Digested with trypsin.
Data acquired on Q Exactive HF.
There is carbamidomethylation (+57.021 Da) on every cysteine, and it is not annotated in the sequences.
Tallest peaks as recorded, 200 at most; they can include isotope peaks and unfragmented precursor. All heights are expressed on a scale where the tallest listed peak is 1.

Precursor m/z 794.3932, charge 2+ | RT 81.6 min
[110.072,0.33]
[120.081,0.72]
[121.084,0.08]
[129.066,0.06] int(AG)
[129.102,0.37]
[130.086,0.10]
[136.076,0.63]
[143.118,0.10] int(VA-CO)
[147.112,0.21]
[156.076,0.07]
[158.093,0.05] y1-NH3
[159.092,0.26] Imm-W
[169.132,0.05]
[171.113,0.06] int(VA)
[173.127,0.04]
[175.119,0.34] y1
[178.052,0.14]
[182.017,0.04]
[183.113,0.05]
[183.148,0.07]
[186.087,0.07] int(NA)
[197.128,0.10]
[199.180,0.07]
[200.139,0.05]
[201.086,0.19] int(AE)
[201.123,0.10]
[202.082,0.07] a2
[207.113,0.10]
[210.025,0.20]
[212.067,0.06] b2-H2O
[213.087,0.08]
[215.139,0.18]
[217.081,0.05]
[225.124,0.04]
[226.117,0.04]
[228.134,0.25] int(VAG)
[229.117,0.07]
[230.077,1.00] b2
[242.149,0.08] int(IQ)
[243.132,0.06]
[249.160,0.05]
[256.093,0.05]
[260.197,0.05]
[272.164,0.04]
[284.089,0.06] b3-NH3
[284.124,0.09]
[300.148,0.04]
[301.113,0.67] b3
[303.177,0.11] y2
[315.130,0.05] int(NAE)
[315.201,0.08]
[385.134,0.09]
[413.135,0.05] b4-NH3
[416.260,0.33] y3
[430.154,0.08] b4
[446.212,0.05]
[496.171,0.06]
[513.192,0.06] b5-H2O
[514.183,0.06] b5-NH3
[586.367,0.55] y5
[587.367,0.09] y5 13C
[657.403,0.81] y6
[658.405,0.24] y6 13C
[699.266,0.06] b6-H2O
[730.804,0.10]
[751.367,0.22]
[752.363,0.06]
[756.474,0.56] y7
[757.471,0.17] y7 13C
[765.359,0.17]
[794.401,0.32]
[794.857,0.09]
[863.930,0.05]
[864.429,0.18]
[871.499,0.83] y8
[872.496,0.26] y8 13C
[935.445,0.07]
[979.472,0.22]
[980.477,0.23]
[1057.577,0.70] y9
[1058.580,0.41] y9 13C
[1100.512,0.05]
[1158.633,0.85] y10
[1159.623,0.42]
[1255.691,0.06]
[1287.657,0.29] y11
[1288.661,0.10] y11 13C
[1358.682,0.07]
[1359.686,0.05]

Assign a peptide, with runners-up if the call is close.
DNAETWDVAGLIQR
Conf.: 99%
Other contenders: none

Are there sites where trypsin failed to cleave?
No.

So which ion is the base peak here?
m/z 230.077, ion b2, the first 2 residues (DN), charge 1+.